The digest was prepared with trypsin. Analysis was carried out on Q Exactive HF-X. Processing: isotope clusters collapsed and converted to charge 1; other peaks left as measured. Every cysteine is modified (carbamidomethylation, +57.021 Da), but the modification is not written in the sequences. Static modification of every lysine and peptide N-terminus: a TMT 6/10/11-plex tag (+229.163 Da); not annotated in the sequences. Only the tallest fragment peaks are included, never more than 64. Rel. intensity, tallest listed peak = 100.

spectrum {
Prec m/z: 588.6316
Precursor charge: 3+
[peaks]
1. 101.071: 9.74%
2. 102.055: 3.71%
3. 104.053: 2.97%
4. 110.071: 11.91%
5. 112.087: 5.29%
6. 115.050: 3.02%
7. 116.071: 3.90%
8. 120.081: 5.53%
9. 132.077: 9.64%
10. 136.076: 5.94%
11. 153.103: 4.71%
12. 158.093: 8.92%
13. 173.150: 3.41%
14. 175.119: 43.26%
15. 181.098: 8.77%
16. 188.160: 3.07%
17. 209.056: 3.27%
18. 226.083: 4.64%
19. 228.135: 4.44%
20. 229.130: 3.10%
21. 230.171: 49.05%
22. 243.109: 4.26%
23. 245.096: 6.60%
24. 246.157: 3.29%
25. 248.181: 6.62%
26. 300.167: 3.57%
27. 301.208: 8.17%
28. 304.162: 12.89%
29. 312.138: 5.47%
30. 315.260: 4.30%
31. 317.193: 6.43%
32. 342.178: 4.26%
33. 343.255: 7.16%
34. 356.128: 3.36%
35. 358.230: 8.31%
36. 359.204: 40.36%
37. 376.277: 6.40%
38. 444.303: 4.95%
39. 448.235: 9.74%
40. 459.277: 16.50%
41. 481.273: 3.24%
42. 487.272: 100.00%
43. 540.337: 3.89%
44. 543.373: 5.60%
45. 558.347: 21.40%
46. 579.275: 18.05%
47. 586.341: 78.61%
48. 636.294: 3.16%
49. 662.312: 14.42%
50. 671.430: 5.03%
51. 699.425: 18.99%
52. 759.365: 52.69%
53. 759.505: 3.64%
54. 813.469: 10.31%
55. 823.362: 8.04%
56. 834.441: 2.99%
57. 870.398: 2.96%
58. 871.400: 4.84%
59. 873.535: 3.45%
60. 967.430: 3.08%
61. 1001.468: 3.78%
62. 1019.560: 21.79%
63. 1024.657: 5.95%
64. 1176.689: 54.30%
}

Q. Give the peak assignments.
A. 175.12 [y1] | 246.16 [y2] | 317.19 [y3] | 448.24 [y4] | 579.28 [y5] | 823.36 [y7] | 301.21 [b1] | 358.23 [b2] | 487.27 [b3] | 586.34 [b4] | 699.43 [b5] | 813.47 [b6] | 158.09 [y1-NH3] | 229.13 [y2-NH3] | 300.17 [y3-NH3] | 662.31 [y6-CH4SO] | 759.37 [y7-CH4SO] | 1001.47 [y9-CH4SO] | 459.28 [a3] | 558.35 [a4] | 671.43 [a5] | 228.14 [internal-IN] | 243.11 [internal-NQ] | 245.10 [internal-PM(ox)] | 101.07 [immonium Q] | 102.06 [immonium E] | 104.05 [immonium M] | 112.09 [immonium R-NH3] | 230.17 [whole tag]

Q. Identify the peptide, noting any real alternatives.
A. {"AGEVINQPM(ox)MMAAR": "98%"}

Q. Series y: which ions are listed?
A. y1, y2, y3, y4, y5 and y7.